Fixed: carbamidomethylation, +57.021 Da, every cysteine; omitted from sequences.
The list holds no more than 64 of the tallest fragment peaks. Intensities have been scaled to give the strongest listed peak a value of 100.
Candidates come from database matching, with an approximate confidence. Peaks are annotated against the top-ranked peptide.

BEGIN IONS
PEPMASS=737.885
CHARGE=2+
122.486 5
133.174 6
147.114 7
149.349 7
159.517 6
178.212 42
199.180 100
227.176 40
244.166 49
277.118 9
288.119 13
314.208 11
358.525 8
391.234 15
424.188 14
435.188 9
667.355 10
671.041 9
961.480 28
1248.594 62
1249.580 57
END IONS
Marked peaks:
147.114  y1
199.180  a2
227.176  b2
244.166  y2
277.118  internal EF
288.119  internal SAE
314.208  b3
391.234  y3
424.188  internal EFF
435.188  internal SAEF
667.355  y5
961.480  y7
1248.594  y10
Proposed peptide: LLSAEFFEFFPK
Reliability: 0.99
Close rivals: none
Calculated mass: 1473.7544 Da
Share of listed intensity explained: 72%
Bond coverage: 7 of 11
Order not fixed by the main ion series: A4-E5, E8-F9

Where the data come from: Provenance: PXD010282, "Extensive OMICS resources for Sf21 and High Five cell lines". The study's record names Spodoptera frugiperda and Trichoplusia ni. Sample details: strain: High Five; material: cells; extract: tryptic peptides, high pH reversed-phase prefractionated; method: MaxQuant Andromeda peak list, HCD FTMS. The digest was prepared with trypsin. These are deconvoluted peaks, so an ion of higher charge, the precursor included, can appear at its 1+ m/z.